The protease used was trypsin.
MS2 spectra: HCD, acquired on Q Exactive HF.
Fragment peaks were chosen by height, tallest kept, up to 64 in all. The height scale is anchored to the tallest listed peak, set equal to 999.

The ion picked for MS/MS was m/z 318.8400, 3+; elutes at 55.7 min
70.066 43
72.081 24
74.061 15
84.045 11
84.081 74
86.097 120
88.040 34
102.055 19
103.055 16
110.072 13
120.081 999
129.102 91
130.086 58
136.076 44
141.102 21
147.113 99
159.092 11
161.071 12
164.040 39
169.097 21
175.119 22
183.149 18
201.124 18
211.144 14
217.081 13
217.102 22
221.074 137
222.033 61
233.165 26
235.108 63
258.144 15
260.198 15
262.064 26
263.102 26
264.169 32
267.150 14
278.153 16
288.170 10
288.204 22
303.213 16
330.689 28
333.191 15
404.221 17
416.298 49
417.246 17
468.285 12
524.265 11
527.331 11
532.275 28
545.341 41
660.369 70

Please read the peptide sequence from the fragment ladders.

Given a precursor m/z of 318.8400 and a charge of 3+, the neutral mass equals 953.498 Da.

Here is the y series, read from the C-terminus and starting from water plus a proton (19.018):
y1 147.113: +128.095 = K
y2 303.213: +156.100 = R
y3 416.298: +113.085 = L/I
y4 545.341: +129.043 = E
y5 660.369: +115.028 = D
Beyond the last y ion, up to the whole peptide (MH+): 294.14 = a gap consistent with F + F

These steps get as far as {294.14}DELRK, leaving the gaps open. L stands for leucine or isoleucine, which have the same mass.

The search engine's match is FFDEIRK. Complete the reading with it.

294.14 = FF (calculated 294.137)
Calculated mass 953.497 Da; observed 953.498 Da.

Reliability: 99%
Marked peaks:
ion	m/z
Imm-F	120.081
Imm-L/I	86.097
y1	147.113
y1-H2O	129.102
Imm-K-NH3	84.081
y5	660.369
int. FD-CO	235.108
y1-NH3	130.086
y3	416.298
y4	545.341
Imm-D	88.040
y4-H2O^2+	264.169
y5^2+	330.689
int. FD	263.102
Imm-E	102.055
y6^2+	404.221
y2	303.213
y1^2+	74.061
a2	267.150
Imm-E-H2O	84.045
y4-H2O	527.331